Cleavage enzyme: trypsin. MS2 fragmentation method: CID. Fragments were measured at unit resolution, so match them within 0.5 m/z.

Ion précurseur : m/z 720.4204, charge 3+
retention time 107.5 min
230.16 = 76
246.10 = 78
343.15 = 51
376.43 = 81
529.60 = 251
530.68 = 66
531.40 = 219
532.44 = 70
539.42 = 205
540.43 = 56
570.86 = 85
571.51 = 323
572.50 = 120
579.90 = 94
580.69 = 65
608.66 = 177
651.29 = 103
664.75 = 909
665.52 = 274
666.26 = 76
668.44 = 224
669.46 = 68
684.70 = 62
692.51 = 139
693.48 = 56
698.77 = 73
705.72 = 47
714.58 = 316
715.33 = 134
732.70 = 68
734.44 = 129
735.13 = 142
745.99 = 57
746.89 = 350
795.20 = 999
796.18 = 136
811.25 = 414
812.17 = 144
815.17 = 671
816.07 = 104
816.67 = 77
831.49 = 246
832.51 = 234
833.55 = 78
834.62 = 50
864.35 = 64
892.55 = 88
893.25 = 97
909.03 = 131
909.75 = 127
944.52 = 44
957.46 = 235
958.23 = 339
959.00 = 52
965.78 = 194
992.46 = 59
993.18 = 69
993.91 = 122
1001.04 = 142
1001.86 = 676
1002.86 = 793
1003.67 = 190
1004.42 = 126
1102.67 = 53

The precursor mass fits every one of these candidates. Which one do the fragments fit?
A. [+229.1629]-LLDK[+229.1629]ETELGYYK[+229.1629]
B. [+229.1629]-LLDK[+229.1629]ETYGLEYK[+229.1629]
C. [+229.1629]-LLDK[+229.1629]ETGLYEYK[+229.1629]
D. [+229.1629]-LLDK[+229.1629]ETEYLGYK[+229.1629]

Answer: C, [+229.1629]-LLDK[+229.1629]ETGLYEYK[+229.1629]. Counting the matched b and y ions gives 12 for A, 14 for B, 18 for C and 12 for D.

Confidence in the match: confident
Annotation: 795.20 y9(2+) | 664.75 b8(2+) | 811.25 b10(2+) | 746.89 b9(2+) | 571.51 b3 | 714.58 p-H2O(3+) | 529.60 b5(2+) | 831.49 y4 | 668.44 y3 | 539.42 y2 | 608.66 b7(2+) | 909.03 y11(2+) | 572.50 b3 13C | 579.90 b6(2+) | 892.55 b11(2+) | 376.43 y1 | 669.46 y3 13C | 540.43 y2 13C | 1102.67 y7 | 944.52 y5